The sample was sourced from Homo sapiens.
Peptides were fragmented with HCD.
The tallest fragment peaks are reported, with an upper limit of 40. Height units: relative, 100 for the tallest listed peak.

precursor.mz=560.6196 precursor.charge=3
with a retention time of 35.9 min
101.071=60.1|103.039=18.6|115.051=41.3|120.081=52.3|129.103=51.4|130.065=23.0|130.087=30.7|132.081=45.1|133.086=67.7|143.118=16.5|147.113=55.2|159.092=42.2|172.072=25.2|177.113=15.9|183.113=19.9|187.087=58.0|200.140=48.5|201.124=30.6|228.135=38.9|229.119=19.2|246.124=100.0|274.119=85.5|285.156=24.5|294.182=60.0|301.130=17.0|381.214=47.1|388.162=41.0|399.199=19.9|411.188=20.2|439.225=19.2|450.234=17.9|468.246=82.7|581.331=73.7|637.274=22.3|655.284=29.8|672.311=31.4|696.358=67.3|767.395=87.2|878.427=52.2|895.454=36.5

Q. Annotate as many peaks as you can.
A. y1 (147.113); y2 (294.182); y3 (381.214); y4 (468.246); y5 (581.331); y6 (696.358); y7 (767.395); y8 (895.454); b2 (274.119); b3 (388.162); b6 (672.311); y1-H2O (129.103); y1-NH3 (130.087); y4-H2O (450.234); y8-NH3 (878.427); y8-H2O++ (439.225); b6-NH3 (655.284); a2 (246.124); internal NG (172.072); internal LS-H2O (183.113); internal NL-CO (200.140); internal LS (201.124); internal NL (228.135); internal DL (229.119); internal LNG (285.156); internal WN (301.130); internal NLNG (399.199); imm. Q (101.071); imm. F (120.081); imm. W (159.092)

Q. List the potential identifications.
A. {"SWNLNGLQADLSSFK": "99%"}

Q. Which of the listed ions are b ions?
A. b2, b3 and b6.

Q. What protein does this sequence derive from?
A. Low affinity immunoglobulin epsilon Fc receptor (FCER2, P06734), residues 110 to 124.

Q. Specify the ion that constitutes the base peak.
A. m/z 246.124 is labelled a2, which refers to the first 2 residues (SW), charge 1+, minus CO.